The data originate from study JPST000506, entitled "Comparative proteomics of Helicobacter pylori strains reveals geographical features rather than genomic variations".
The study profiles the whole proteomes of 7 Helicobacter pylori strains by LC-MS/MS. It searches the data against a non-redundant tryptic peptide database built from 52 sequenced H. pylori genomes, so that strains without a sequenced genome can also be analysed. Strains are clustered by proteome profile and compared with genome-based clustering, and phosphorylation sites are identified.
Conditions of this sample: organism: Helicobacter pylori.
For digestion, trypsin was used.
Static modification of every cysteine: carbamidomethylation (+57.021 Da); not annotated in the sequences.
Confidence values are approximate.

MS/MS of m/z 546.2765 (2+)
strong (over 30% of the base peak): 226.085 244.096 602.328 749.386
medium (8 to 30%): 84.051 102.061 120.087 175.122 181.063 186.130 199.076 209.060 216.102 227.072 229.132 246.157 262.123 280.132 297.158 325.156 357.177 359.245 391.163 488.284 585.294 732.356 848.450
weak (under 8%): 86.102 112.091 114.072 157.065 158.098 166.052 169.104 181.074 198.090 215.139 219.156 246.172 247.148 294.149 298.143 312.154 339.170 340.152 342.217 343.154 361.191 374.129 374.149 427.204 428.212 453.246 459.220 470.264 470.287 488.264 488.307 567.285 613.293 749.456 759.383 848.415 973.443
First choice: ENVFNEIAR
Probability: 99%
Other possibilities: none found
Modifications: none; Chemical formula: C47H74N14O16; Precursor mass error: -2.1 ppm; Intensity explained: 67%; Bond coverage: 7 of 8; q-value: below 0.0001; Protein's organism: Helicobacter pylori; Measured neutral mass: 1090.538 Da; Order taken from the database: E1-N2
Peak assignments: 158.098 (y1-NH3) | 175.122 (y1) | 216.102 (a2) | 226.085 (b2-H2O) | 227.072 (b2-NH3) | 229.132 (y2-NH3) | 244.096 (b2) | 246.157 (y2) | 247.148 (int VF) | 262.123 (int FN) | 325.156 (b3-H2O) | 339.170 (int NEI-H2O) | 342.217 (y3-NH3) | 343.154 (b3) | 357.177 (int NEI) | 359.245 (y3) | 361.191 (int NVF) | 391.163 (int FNE) | 428.212 (int NEIA) | 470.264 (y4-H2O) | 488.284 (y4) | 585.294 (y5-NH3) | 602.328 (y5) | 732.356 (y6-NH3) | 749.386 (y6) | 848.450 (y7)